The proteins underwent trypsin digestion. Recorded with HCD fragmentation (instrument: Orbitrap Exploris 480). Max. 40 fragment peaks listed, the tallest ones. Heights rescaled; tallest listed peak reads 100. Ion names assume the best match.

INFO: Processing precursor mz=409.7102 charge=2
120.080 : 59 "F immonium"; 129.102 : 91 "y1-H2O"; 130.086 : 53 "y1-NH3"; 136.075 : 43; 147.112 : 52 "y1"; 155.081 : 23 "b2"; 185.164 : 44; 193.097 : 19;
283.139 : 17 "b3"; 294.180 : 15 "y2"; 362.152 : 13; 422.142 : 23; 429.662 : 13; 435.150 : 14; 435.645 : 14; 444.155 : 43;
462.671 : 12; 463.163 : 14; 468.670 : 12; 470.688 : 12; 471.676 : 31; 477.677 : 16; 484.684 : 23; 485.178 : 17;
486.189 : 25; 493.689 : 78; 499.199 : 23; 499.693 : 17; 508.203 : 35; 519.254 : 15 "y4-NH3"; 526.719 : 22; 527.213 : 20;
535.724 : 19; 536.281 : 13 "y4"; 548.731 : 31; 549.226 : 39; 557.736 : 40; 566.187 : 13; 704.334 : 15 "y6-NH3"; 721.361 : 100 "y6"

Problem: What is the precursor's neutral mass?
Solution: Subtract 1.00728 from the m/z and multiply the result by 2: 817.406 Da.

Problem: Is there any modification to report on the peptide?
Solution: No, none to report.

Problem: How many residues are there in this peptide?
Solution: Length: 7 residues.

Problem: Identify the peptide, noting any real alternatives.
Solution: PGQQNFK
Confidence: 0.98

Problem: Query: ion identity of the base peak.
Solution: m/z 721.361 = y6; the last 6 residues (GQQNFK), charge 1+.

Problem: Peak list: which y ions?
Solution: y1, y2, y4 and y6.

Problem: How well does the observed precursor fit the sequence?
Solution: Theory gives m/z 409.7114; the error is then -2.9 ppm.